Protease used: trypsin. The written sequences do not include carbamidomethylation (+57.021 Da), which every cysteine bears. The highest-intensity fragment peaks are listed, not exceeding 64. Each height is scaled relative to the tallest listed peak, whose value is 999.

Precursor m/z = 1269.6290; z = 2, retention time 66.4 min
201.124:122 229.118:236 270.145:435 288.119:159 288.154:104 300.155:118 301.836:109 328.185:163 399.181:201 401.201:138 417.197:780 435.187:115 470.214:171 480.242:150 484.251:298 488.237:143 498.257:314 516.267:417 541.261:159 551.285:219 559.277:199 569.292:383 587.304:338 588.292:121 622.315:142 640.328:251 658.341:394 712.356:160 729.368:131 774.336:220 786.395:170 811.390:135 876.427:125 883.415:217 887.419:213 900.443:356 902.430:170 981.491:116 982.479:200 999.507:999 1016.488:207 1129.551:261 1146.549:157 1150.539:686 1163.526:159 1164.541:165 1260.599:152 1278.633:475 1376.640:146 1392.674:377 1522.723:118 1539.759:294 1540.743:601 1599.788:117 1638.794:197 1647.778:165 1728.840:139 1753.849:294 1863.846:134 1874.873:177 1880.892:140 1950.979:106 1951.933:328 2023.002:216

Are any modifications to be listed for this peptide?
None.

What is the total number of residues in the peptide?
Peptide length = 25 residues.

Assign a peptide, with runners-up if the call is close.
STVEVAAQNVFNKPNGAFTGEISAS
ID confidence: 99%
Close rivals: -

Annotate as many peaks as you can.
999.507 b10, 417.197 b4, 1150.539 y12, 1278.633 y13, 270.145 b3-H2O, 516.267 b5, 658.341 b7, 569.292 b6-H2O, 1392.674 y14, 900.443 b9, 587.304 b6, 1951.933 y19, 498.257 b5-H2O, 1539.759 y15, 1129.551 b11-NH3, 640.328 b7-H2O, 229.118 internal VE, 883.415 b9-NH3, 2023.002 y20, 399.181 b4-H2O, 982.479 b10-NH3, 1638.794 y16, 786.395 b8, 328.185 internal VEV, 288.119 internal TGE, 1260.599 b12, 488.237 y5-H2O, 1880.892 y18, 401.201 internal TGEI, 811.390 y8, 201.124 internal TV, 1522.723 y15-NH3, 300.155 internal EVA, 1599.788 b15, 981.491 b10-H2O, 435.187 internal FTGE, 288.154 b3

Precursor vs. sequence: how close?
From the calculated m/z, 1269.6272, an error of +1.4 ppm follows.